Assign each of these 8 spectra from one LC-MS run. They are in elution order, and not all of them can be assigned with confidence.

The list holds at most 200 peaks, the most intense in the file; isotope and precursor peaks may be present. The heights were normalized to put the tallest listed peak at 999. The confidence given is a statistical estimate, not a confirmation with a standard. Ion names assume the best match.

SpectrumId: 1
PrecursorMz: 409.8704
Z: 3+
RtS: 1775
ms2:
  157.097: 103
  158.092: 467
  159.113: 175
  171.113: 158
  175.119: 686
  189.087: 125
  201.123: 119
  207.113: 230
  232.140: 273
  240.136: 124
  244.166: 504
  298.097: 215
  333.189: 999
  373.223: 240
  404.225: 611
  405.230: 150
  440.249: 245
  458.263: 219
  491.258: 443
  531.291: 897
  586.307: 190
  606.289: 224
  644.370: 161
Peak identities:
m/z 175.119: y1
m/z 232.140: y2
m/z 333.189: y3
m/z 404.225: y4
m/z 491.258: y5
m/z 606.289: y6
m/z 458.263: b4
m/z 158.092: y1-NH3
m/z 240.136: b2-H2O
m/z 440.249: b4-H2O
m/z 201.123: LS internal
m/z 405.230: y4 M+1
Proposed peptide: KELSYDSATGR at M+1 - 90%
Calculated mass: 1225.5939 Da
Cleavages seen: 7 of 10
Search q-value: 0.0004
Source protein: Uncharacterized protein (THAPSDRAFT_268713, B8BZQ3)
Observed mass: 1226.589 Da (M+1 peak)

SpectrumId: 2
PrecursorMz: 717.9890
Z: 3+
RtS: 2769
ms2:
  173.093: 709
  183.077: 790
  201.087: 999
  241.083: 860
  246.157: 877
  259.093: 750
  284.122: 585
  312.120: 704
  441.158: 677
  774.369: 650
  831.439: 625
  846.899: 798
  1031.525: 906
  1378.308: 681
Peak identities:
m/z 246.157: y2
m/z 831.439: y7
m/z 1031.525: y9
m/z 846.899: y15(2+)
m/z 201.087: b2
m/z 183.077: b2-H2O
m/z 312.120: b3-H2O
m/z 441.158: b4-H2O
m/z 173.093: a2
m/z 241.083: EE-H2O internal
m/z 259.093: EE internal
Proposed peptide: EAEEFAEQDAAEKDNVEAR at M+1 - 90%
Calculated mass: 2149.9400 Da
Cleavages seen: 5 of 18
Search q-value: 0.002
Source protein: Luminal binding protein (BIP3, B8C768)
Observed mass: 2150.945 Da (M+1 peak)

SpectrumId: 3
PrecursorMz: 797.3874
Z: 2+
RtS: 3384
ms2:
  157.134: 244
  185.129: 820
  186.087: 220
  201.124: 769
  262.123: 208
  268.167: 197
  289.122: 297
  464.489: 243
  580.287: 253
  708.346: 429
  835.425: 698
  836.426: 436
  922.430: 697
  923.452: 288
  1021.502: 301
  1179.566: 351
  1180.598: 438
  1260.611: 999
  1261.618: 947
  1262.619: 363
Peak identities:
m/z 580.287: y4
m/z 708.346: y5
m/z 922.430: y7
m/z 1021.502: y8
m/z 1179.566: y10
m/z 201.124: a2
Proposed peptide: DLGQGTVDVQQYNR at M+1 - 90%
Calculated mass: 1591.7590 Da
Cleavages seen: 5 of 13
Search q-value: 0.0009
Source protein: Squalene synthase (THAPSDRAFT_268488, B8BXY6)
Observed mass: 1592.760 Da (M+1 peak)

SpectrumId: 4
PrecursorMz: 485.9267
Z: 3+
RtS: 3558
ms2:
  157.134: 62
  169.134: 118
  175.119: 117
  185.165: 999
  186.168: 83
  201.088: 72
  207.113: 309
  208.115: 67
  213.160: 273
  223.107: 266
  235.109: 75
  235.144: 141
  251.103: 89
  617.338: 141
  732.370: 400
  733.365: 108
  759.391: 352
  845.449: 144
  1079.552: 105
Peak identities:
m/z 617.338: y5
m/z 732.370: y6
m/z 845.449: y7
m/z 1079.552: y9
m/z 213.160: b2
m/z 185.165: a2
m/z 207.113: SF-CO internal
m/z 223.107: YS-CO internal
m/z 235.109: SF internal
m/z 251.103: YS internal
m/z 186.168: a2 M+1
m/z 208.115: SF-CO internal M+1
Proposed peptide: IVYSFIDNNNKK at M+1 - 90%
Calculated mass: 1453.7565 Da
Cleavages seen: 5 of 11
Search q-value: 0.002
Source protein: Complex I-75kD (nad11, Q3S282)
Observed mass: 1454.758 Da (M+1 peak)

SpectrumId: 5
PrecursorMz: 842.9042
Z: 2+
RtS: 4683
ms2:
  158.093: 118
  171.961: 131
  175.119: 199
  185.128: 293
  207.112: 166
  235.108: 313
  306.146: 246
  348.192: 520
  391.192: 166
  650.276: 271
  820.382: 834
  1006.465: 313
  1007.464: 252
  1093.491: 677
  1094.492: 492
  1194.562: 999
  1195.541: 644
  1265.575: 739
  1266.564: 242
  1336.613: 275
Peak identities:
m/z 175.119: y1
m/z 391.192: y3
m/z 650.276: y6
m/z 820.382: y8
m/z 1006.465: y9
m/z 1093.491: y10
m/z 1265.575: y12
m/z 1336.613: y13
m/z 185.128: b2
m/z 348.192: b3
m/z 158.093: y1-NH3
m/z 207.112: AY-CO internal
m/z 235.108: AY internal
m/z 306.146: AYA internal
m/z 1007.464: y9 M+1
m/z 1094.492: y10 M+1
Proposed peptide: IAYAATSWGLGSDSER at M+1 - 99%
Calculated mass: 1682.7900 Da
Cleavages seen: 9 of 15
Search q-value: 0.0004
Source protein: Uncharacterized protein (THAPSDRAFT_3323, B8BXG6)
Observed mass: 1683.794 Da (M+1 peak)

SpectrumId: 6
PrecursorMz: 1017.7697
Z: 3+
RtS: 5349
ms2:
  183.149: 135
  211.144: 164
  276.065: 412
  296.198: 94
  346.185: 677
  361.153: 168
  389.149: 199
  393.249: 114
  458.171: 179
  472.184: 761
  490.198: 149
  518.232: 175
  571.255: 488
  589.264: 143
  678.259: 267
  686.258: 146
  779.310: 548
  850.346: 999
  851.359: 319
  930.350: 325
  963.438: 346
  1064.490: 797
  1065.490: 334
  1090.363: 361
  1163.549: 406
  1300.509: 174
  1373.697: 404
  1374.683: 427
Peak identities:
m/z 346.185: y3
m/z 518.232: y5
m/z 678.259: y6
m/z 779.310: y7
m/z 850.346: y8
m/z 963.438: y9
m/z 1064.490: y10
m/z 1163.549: y11
m/z 1373.697: y13
m/z 276.065: b2
m/z 389.149: b3
m/z 490.198: b4
m/z 589.264: b5
m/z 472.184: b4-H2O
m/z 571.255: b5-H2O
m/z 361.153: a3
m/z 183.149: PI-CO internal
m/z 211.144: PI internal
m/z 686.258: PDDTEQ internal
m/z 1065.490: y10 M+1
Proposed peptide: C[Carbamidomethyl]DITVPDDTEQDEC[Carbamidomethyl]PIVTIATC[Carbamidomethyl]GN[Deamidated]GNR - 95%
Calculated mass: 3050.2903 Da
Cleavages seen: 13 of 26
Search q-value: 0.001
Observed mass: 3050.287 Da

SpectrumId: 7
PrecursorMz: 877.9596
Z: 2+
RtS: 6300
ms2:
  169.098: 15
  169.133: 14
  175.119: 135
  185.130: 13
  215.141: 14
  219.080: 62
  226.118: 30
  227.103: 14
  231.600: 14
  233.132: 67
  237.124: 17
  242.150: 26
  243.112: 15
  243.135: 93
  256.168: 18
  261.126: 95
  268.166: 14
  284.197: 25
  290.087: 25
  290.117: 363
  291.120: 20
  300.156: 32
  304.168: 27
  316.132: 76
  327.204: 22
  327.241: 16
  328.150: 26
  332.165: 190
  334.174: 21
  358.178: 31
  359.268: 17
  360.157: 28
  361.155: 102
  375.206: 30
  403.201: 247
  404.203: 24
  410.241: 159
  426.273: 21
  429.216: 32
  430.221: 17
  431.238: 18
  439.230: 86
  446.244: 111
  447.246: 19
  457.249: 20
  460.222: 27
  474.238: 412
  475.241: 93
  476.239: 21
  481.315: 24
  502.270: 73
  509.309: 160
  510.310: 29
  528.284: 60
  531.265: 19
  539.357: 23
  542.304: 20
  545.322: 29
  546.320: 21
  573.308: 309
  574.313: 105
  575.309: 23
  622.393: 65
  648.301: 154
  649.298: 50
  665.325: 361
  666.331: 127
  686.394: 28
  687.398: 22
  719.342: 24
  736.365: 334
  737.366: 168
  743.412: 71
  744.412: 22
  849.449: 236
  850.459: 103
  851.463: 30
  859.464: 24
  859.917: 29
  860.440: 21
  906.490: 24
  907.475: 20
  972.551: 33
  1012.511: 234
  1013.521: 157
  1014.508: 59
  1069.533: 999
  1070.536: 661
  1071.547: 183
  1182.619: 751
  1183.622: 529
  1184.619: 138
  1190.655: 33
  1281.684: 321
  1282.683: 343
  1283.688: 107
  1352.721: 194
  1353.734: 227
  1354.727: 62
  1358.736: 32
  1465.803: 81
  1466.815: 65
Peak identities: no ion series assigned
Proposed peptide: unknown
Observed mass: 1753.905 Da

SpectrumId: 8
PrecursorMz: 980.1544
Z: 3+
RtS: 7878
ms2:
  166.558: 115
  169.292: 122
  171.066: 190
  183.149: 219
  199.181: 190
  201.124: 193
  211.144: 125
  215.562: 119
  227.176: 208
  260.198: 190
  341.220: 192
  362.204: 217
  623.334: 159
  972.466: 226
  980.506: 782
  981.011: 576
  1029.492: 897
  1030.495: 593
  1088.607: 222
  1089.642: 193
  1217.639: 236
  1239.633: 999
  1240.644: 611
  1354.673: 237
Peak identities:
m/z 260.198: y2
m/z 972.466: y8
m/z 1029.492: y9
m/z 1239.633: y11
m/z 227.176: b2
m/z 341.220: b3
m/z 199.181: a2
m/z 183.149: PL-CO internal
m/z 211.144: PL internal
m/z 1030.495: y9 M+1
m/z 1240.644: y11 M+1
Proposed peptide: LINPANTDGLIGSNGFDPLGFSDTFDIK - 90%
Calculated mass: 2937.4396 Da
Cleavages seen: 6 of 27
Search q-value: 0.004
Source protein: Fucoxanthin chl a/c light-harvesting protein, lhcr type (Lhcr1, B8C8Q0)
Observed mass: 2937.441 Da

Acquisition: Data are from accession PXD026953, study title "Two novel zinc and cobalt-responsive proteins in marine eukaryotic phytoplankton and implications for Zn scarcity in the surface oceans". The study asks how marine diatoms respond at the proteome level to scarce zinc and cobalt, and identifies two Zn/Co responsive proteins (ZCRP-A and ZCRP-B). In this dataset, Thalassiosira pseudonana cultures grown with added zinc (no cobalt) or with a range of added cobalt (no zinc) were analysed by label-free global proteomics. The sample: organism: Thalassiosira pseudonana; strain: CCMP1335; material: whole cells; treatment: cobalt added (no zinc); time: log phase; medium: EDTA-buffered trace metal seawater medium. Digested with trypsin. Acquisition was done on Q Exactive.